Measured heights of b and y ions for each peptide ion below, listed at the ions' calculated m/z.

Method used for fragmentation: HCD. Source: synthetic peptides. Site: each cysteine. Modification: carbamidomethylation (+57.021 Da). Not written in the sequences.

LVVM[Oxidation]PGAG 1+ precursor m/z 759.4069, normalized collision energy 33
204.10(4) [y3+]
213.16(37) [b2+]
301.15(100) [y4+]
312.23(54) [b3+]
448.19(15) [y5+]
459.26(21) [b4+]
684.37(1) [b7+]

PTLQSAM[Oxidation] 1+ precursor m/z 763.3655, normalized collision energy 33
166.05(44) [y1+]
199.11(59) [b2+]
237.09(33) [y2+]
312.19(52) [b3+]
324.12(38) [y3+]
440.25(100) [b4+]
452.18(30) [y4+]
527.28(34) [b5+]
565.27(18) [y5+]
598.32(19) [b6+]
666.31(8) [y6+]

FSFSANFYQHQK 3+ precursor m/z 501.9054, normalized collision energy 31
147.11(14) [y1+]
235.11(100) [b2+]
275.17(23) [y2+]
352.18(3) [y5++]
412.23(50) [y3+]
425.71(13) [y6++]
482.74(25) [y7++]
518.25(37) [y8++]
540.29(28) [y4+]
561.77(77) [y9++]
635.30(52) [y10++]
654.29(5) [b6+]
678.82(43) [y11++]
703.35(79) [y5+]
850.42(53) [y6+]
964.46(54) [y7+]
1035.50(31) [y8+]
1122.53(43) [y9+]

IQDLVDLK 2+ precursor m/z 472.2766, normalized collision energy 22
147.11(3) [y1+]
242.15(42) [b2+]
260.20(25) [y2+]
357.18(8) [b3+]
375.22(6) [y3+]
415.73(11) [y7++]
470.26(4) [b4+]
474.29(6) [y4+]
569.33(2) [b5+]
587.38(8) [y5+]
684.36(9) [b6+]
702.40(100) [y6+]
830.46(28) [y7+]

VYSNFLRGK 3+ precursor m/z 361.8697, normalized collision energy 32
147.11(37) [y1+]
204.13(19) [y2+]
263.14(6) [b2+]
310.70(14) [y5++]
360.24(26) [y3+]
367.72(12) [y6++]
411.24(18) [y7++]
473.32(75) [y4+]
492.77(3) [y8++]
620.39(100) [y5+]
734.43(71) [y6+]
821.46(68) [y7+]

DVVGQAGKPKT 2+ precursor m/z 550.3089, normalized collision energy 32
120.07(2) [y1+]
215.10(87) [b2+]
248.16(4) [y2+]
314.17(15) [b3+]
345.21(25) [y3+]
365.22(6) [y7++]
371.19(6) [b4+]
393.73(14) [y8++]
443.26(38) [y9++]
473.31(3) [y4+]
492.80(2) [y10++]
499.25(4) [b5+]
530.33(20) [y5+]
570.29(5) [b6+]
601.37(37) [y6+]
729.43(9) [y7+]
786.45(100) [y8+]
852.46(2) [b9+]
885.52(43) [y9+]

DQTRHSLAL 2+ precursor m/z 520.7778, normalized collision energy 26
132.10(3) [y1+]
203.14(11) [y2+]
244.09(4) [b2+]
316.22(1) [y3+]
319.65(2) [b5++]
363.17(24) [b6++]
399.24(1) [y7++]
419.71(52) [b7++]
455.23(100) [b8++]
463.26(10) [y8++]
501.24(4) [b4+]
540.31(2) [y5+]
638.30(7) [b5+]
696.42(2) [y6+]
725.33(9) [b6+]
797.46(7) [y7+]
838.42(10) [b7+]
909.45(4) [b8+]

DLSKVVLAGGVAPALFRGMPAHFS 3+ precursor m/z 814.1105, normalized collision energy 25
229.12(11) [b2+]
253.12(15) [y2+]
316.15(11) [b3+]
390.18(19) [y3+]
444.25(17) [b4+]
461.21(2) [y4+]
470.78(6) [b10++]
520.31(9) [b11++]
543.31(53) [b5+]
555.83(4) [b12++]
558.27(34) [y5+]
642.38(36) [b6+]
665.84(40) [y12++]
701.36(28) [y13++]
746.33(4) [y7+]
750.89(6) [y14++]
755.47(32) [b7+]
807.91(100) [y16++]
826.50(40) [b8+]
843.43(81) [y17++]
883.52(6) [b9+]
899.97(57) [y18++]
940.55(15) [b10+]
942.03(30) [b19++]
949.51(77) [y19++]
999.04(43) [y20++]
1026.08(32) [b21++]
1039.61(9) [b11+]
1049.50(4) [y9+]
1094.61(11) [b22++]
1106.61(6) [y22++]
1110.65(9) [b12+]
1330.67(13) [y12+]

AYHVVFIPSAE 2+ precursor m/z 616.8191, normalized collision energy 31
148.06(39) [y1+]
219.10(34) [y2+]
235.11(3) [b2+]
306.13(9) [y3+]
372.17(31) [b3+]
403.18(100) [y4+]
415.73(3) [b7++]
471.24(34) [b4+]
570.30(41) [b5+]
717.37(69) [b6+]
830.46(61) [b7+]
1014.54(2) [b9+]

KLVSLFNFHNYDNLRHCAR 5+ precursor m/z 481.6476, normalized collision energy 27
175.12(15) [y1+]
242.19(7) [b2+]
246.16(2) [y2+]
309.50(5) [y7+++]
341.25(16) [b3+]
350.18(4) [y5++]
406.19(4) [y3+]
406.72(6) [y6++]
428.29(52) [b4+]
463.74(32) [y7++]
485.89(53) [y11+++]
521.25(10) [y8++]
534.92(36) [y12+++]
541.37(58) [b5+]
543.25(2) [y4+]
572.93(100) [y13+++]
600.83(2) [b10++]
602.79(10) [y9++]
621.33(2) [b15+++]
621.95(95) [y14+++]
659.65(7) [y15+++]
659.81(37) [y10++]
688.44(2) [b6+]
688.66(16) [y16+++]
728.34(27) [y11++]
801.87(9) [y12++]
858.89(2) [y13++]

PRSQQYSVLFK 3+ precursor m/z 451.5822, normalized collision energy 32
147.11(98) [y1+]
171.10(2) [b3++]
204.14(2) [y3++]
235.13(32) [b4++]
254.16(25) [b2+]
294.18(100) [y2+]
299.16(24) [b5++]
341.19(11) [b3+]
380.69(4) [b6++]
407.27(52) [y3+]
424.21(4) [b7++]
469.25(63) [b4+]
506.33(24) [y4+]
593.37(68) [y5+]
597.31(81) [b5+]
628.34(5) [y10++]
756.43(29) [y6+]
760.37(6) [b6+]
946.47(6) [b8+]

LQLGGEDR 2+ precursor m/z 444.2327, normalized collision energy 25
175.12(3) [y1+]
242.15(54) [b2+]
267.12(1) [y5++]
290.15(4) [y2+]
323.66(1) [y6++]
355.23(5) [b3+]
387.69(3) [y7++]
476.21(4) [y4+]
533.23(41) [y5+]
646.32(100) [y6+]
774.37(4) [y7+]